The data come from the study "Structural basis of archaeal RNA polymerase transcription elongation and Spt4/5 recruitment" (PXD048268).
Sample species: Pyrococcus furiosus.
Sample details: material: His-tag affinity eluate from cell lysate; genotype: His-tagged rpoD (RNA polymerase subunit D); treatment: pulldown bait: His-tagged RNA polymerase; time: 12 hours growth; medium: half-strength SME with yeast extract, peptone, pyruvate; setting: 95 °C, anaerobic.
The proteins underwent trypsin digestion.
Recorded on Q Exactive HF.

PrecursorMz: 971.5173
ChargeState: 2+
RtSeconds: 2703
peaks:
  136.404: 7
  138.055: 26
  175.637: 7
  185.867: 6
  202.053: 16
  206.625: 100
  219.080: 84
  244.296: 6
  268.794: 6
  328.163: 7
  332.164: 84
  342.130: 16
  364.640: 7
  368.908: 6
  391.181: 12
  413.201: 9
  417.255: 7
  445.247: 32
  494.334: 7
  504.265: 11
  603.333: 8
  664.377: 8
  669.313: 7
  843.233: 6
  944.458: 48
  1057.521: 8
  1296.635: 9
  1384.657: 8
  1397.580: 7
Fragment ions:
ion	m/z
y3	391.181
y4	504.265
y5	603.333
y8	944.458
b2	219.080
b3	332.164
b4	445.247
y11-NH3	1296.635
b5-CH4SO	494.334
a4	417.255
int. AQQ	328.163
int. PED	342.130
Peptide call: AM(ox)LLLAQQLPEDVLDEK (confident, 99%)
PTMs: oxidation on M2; Elemental formula: C85H144N20O29S; Precursor error: +3.7 ppm; Share of listed intensity explained: 58%; Backbone bonds with an ion: 7 of 16; Organism: Pyrococcus furiosus; Neutral mass: 1941.020 Da; Order not shown by the fragments: A1-M2, L5-L9, P10-D12, D15-K17